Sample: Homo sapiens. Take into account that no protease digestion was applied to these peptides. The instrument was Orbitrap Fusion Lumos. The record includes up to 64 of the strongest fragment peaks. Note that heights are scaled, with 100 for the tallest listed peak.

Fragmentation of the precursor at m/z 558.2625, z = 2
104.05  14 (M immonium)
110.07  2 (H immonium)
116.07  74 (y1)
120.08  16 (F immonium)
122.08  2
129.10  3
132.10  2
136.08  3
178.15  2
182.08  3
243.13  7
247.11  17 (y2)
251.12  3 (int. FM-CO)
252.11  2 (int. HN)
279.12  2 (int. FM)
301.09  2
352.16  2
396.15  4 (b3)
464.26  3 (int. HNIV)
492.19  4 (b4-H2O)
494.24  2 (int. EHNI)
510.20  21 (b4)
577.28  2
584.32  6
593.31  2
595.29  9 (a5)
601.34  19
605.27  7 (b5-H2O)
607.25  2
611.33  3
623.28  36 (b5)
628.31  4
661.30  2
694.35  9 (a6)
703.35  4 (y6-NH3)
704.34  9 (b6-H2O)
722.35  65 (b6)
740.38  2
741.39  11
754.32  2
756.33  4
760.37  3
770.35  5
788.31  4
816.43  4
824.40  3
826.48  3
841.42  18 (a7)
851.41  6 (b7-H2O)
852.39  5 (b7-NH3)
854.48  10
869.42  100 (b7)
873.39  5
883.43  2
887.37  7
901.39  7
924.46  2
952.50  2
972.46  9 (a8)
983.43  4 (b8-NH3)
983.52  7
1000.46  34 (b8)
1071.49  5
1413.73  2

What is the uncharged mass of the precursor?
1114.510 Da, where the mass equals 2 times (m/z − 1.00728).

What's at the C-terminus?
Proline (P)

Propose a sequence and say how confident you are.
EEHNIVFMP
Reliability: 0.99

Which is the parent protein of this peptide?
Tuftelin-interacting protein 11 (TFIP11, Q9UBB9), residues 782 to 790.